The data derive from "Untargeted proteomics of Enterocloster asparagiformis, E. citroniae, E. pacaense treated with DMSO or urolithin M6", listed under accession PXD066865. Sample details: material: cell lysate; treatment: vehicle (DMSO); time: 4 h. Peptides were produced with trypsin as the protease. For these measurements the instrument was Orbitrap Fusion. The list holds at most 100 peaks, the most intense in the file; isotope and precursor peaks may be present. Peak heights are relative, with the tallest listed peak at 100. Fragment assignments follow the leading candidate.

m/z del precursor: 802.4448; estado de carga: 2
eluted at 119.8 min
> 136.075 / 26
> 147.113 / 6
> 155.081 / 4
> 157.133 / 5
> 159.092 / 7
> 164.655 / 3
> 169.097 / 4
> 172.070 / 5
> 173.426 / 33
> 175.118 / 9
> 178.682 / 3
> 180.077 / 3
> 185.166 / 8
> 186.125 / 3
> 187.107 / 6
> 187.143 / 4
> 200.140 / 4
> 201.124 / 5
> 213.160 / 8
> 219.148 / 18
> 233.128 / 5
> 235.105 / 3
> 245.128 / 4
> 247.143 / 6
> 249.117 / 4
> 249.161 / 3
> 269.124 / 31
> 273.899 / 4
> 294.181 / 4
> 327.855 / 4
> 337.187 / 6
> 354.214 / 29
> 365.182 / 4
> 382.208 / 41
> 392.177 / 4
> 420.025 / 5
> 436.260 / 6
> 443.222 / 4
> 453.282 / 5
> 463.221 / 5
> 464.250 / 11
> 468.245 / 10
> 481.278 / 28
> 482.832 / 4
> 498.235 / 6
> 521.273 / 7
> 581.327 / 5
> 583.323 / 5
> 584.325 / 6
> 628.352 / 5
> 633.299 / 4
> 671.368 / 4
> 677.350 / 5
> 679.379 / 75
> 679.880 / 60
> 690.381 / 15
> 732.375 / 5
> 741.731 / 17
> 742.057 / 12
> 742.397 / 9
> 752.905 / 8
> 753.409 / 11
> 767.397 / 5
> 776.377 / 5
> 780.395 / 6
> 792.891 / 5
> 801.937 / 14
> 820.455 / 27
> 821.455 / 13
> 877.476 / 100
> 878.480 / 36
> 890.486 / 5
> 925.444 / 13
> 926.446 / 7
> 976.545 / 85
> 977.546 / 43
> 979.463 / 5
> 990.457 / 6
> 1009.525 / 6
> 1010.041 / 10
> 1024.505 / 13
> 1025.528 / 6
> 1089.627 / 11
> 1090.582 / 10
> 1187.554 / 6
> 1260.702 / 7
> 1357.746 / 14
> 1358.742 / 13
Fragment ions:
y1 +K	147.113
y2 +F	294.181
y4 +SS	468.245
y5 +I	581.327
y8 +PAA	820.455
y9 +G	877.476
y10 +V	976.545
y11 +I	1089.627
y13 +GN	1260.702
y14 +P	1357.746
y14(2+)	679.379
y15(2+) +F	752.905
b2 +VF	247.143
b5-NH3	498.235
a2	219.148
int. PG	155.081
int. PA	169.097
int. GN	172.070
int. IV-CO	185.166
int. IS	201.124
int. IV	213.160
int. SF	235.105
int. FP	245.128
int. PGN	269.124
int. PGNI	382.208
int. PGNIV	481.278
y14(2+) isotope	679.880
y15(2+) isotope	753.409
y8 isotope	821.455
y9 isotope	878.480
y10 isotope	977.546
y14 isotope	1358.742
Candidate peptides:
1. VFPGNIVGPAAISSFK: very high
Modifications: none; Molecular formula: C76H118N18O20; Theoretical neutral mass: 1602.8770 Da; Explained intensity: 62%; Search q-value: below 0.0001; Order not fixed by the main ion series: G4-N5, P9-A11